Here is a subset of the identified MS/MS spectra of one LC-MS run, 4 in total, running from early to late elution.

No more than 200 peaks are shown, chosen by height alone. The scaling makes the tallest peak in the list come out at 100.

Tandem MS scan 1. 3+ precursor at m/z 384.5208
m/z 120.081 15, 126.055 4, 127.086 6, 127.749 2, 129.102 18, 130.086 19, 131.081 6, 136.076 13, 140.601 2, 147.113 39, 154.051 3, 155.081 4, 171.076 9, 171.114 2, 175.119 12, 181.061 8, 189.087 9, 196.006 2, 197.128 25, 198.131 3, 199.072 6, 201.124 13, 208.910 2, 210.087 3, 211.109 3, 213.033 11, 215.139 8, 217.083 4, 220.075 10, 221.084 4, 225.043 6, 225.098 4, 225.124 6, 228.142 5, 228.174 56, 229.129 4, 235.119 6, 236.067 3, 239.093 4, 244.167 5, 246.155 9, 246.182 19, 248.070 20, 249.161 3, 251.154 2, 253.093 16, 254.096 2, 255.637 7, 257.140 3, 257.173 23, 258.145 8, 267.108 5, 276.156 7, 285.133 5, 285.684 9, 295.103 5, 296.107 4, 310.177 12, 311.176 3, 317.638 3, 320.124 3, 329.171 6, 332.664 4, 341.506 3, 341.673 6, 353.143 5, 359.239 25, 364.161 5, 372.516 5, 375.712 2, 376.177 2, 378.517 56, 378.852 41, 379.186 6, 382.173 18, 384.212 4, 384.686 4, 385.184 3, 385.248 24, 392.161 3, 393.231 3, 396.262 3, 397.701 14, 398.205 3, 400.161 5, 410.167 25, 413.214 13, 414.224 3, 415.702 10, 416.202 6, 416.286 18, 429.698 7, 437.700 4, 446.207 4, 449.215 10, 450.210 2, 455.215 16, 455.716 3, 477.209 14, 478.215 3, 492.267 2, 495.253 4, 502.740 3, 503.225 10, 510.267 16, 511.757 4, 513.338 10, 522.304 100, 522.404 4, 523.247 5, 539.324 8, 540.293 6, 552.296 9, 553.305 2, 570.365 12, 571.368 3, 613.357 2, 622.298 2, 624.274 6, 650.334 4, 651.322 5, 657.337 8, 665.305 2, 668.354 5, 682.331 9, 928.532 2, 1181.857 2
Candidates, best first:
1. ELDHFPHEK: near certain, 99%
Elemental formula: C52H74N14O16
Mass error: -0.1 ppm
Order not shown by the fragments: none
Identified fragments:
imm. F	120.08
y1-H2O+	129.10
y1-NH3+	130.09
y1+	147.11
a2+	215.14
b2-H2O+	225.12
y4++	255.64
y2-H2O+	258.15
y2+	276.16
y5++	329.17
y8+++	341.51
int(PHE)	364.16
precursor-H2O+++	378.52
precursor-H2O+++ iso1	378.85
precursor-H2O+++ iso2	379.19
y6++	397.70
y6++ iso1	398.21
int(DHF)	400.16
y3+	413.21
b7-H2O++	429.70
y7-H2O++	446.21
y7++	455.22
y7++ iso1	455.72
b4-H2O+	477.21
b4-H2O+ iso1	478.22
b8++	503.23
y4+	510.27
y8++	511.76
b5-H2O+	624.27
y5+	657.34

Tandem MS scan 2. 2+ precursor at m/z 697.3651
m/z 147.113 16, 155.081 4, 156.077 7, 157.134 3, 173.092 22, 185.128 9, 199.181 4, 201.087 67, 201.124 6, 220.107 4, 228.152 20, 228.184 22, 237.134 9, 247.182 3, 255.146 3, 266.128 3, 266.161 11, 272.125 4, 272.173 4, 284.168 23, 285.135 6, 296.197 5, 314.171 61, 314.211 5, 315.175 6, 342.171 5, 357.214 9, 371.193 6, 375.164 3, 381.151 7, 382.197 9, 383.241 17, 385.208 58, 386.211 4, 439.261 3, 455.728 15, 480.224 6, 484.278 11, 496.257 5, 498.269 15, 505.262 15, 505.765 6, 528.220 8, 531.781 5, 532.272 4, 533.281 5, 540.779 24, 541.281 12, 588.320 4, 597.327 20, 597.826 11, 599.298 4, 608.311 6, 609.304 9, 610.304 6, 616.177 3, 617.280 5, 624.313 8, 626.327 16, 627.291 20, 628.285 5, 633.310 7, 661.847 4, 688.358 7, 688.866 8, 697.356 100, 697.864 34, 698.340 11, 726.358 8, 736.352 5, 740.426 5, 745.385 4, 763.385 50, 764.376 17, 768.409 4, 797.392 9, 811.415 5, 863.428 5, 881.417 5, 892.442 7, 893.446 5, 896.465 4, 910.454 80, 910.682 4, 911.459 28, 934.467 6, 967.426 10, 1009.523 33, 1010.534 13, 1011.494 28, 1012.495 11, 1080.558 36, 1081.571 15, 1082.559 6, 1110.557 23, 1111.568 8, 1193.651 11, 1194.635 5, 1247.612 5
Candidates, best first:
1. AELAVFHQDVHK: near certain, 99%
Elemental formula: C63H96N18O18
Mass error: +0.5 ppm
Order not shown by the fragments: none
Identified fragments:
y1+	147.11
int(LA-CO)	157.13
a2+	173.09
int(LA)	185.13
b2+	201.09
int(VH)	237.13
y2-H2O+	266.16
y2+	284.17
int(FH)	285.14
b3+	314.17
b3+ iso1	315.18
a4+	357.21
int(HQD)	381.15
y6++	382.20
y3+	383.24
b4+	385.21
b4+ iso1	386.21
y7++	455.73
int(HQDV)	480.22
b5+	484.28
y8-H2O++	496.26
y4+	498.27
y8++	505.26
y8++ iso1	505.77
int(FHQD)	528.22
y9-H2O++	531.78
y9-NH3++	532.27
y9++	540.78
y9++ iso1	541.28
y10-H2O++	588.32
y10++	597.33
y10++ iso1	597.83
y5-H2O+	608.31
y5-NH3+	609.30
y5-NH3+ iso1	610.30
b11++	624.31
y5+	626.33
y11++	661.85
precursor-H2O++	688.36
precursor-H2O++ iso1	688.87
y6-H2O+	745.39
y6+	763.39
b7+	768.41
y7-H2O+	892.44
y7-H2O+ iso1	893.45
b8+	896.47
y7+	910.45
y7+ iso1	911.46
y8+	1009.52
y8+ iso1	1010.53
b9+	1011.49
b9+ iso1	1012.50
y9+	1080.56
y9+ iso1	1081.57
a10+	1082.56
b10+	1110.56
b10+ iso1	1111.57
y10+	1193.65
b11+	1247.61

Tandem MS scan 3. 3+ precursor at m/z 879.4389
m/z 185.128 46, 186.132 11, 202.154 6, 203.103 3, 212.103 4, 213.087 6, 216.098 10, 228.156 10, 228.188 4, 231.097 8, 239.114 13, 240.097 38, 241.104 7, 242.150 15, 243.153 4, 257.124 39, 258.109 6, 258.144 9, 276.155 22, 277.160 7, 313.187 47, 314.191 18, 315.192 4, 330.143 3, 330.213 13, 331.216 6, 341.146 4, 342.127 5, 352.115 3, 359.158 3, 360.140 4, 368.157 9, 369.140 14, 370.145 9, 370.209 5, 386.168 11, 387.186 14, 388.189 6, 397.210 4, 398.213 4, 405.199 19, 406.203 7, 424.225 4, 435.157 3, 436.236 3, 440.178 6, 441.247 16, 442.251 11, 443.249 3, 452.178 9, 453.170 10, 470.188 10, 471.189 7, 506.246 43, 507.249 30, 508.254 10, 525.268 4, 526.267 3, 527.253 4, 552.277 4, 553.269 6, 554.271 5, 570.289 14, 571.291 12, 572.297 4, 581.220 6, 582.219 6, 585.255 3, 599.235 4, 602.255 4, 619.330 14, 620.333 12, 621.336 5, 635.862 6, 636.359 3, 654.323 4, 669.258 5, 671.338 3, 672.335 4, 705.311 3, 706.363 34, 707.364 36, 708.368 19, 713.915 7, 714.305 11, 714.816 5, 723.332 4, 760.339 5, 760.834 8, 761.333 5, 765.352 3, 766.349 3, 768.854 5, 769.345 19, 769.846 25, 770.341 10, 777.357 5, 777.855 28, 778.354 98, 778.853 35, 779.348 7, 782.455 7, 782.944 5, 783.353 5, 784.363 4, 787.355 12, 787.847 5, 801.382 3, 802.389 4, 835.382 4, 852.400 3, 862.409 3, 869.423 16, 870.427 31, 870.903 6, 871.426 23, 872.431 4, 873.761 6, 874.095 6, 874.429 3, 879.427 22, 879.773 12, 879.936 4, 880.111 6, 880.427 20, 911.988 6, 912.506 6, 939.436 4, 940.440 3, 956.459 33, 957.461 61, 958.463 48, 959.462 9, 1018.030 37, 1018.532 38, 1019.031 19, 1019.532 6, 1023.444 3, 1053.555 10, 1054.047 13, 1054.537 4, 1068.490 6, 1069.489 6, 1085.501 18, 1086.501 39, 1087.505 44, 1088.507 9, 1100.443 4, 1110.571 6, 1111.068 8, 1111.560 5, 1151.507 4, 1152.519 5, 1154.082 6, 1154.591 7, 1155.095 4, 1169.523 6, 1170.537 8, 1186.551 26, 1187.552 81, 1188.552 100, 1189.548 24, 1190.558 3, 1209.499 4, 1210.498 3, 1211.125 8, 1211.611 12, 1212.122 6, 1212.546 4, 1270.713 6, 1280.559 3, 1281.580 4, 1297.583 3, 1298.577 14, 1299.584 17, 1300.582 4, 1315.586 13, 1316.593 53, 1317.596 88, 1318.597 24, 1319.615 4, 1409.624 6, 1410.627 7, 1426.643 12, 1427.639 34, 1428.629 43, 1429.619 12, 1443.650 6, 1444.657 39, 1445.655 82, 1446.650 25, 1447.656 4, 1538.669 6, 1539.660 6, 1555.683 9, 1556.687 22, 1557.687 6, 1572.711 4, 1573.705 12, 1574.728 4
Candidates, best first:
1. SQNSNAPDC(cam)VHRPPEGYLAVAVVR: very likely, 90%
Elemental formula: C112H178N36O36S
Mass error: +0.9 ppm
Order not shown by the fragments: S1-Q2, P7-D8, C9-V10, P13-R24
Identified fragments:
b2+	216.10
b3+	330.14
b6+	602.26
y12++	635.86
y12++ iso1	636.36
y13++	713.92
b13-H2O++	723.33
y14++	782.46
precursor-NH3+++	873.76
precursor-NH3+++ iso1	874.10
precursor-NH3+++ iso2	874.43
y16++	911.99
y18++	1018.03
y18++ iso1	1018.53
y18++ iso2	1019.03
y18++ iso3	1019.53
y19++	1053.56
y19++ iso1	1054.05
y20++	1110.57
y20++ iso1	1111.07
y20++ iso2	1111.56
y21++	1154.08
y21++ iso1	1154.59
y21++ iso2	1155.10
y22++	1211.13
y12+	1270.71
b13-H2O+	1445.66
b13-H2O+ iso1	1446.65
b13-H2O+ iso2	1447.66

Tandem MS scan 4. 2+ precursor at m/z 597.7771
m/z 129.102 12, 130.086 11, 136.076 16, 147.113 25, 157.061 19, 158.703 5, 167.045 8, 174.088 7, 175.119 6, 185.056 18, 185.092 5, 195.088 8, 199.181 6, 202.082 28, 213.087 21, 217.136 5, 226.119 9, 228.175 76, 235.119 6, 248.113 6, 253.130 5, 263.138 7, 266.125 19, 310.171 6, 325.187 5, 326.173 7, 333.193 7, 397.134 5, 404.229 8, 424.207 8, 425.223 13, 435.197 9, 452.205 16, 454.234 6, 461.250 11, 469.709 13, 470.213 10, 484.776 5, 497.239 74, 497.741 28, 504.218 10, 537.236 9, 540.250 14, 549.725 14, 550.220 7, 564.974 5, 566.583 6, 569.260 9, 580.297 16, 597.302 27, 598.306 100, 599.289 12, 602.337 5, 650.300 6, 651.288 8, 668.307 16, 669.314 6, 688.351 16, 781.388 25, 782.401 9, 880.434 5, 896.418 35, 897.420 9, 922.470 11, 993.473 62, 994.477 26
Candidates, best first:
1. SNPDIQDFMK: near certain, 99%
Elemental formula: C51H79N13O18S
Mass error: +0.8 ppm
Order not shown by the fragments: S1-N2, F8-M9
Identified fragments:
y1-H2O+	129.10
y1-NH3+	130.09
y1+	147.11
a2+	174.09
b2-NH3+	185.06
int(PD-CO)	185.09
b2+	202.08
int(PD)	213.09
int(PDI)	326.17
b4-NH3+	397.13
y3+	425.22
y8++	497.24
y8++ iso1	497.74
y4+	540.25
int(PDIQD)	569.26
y5-H2O+	650.30
y5-NH3+	651.29
y5+	668.31
y5+ iso1	669.31
y6+	781.39
y7+	896.42
y7+ iso1	897.42
y8+	993.47
y8+ iso1	994.48

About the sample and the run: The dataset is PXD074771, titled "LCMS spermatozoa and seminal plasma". Organism(s): Equus caballus. Ejaculates separated into seminal plasma and sperm pellet; proteins digested and analysed by Vanquish nanoLC with Orbitrap Exploris 240 in DDA mode; Sequest HT search against horse UniProt proteome, 1% FDR. Conditions of this sample: material: spermatozoa (semen pellet). For digestion, trypsin was used. Fragmentation type: HCD.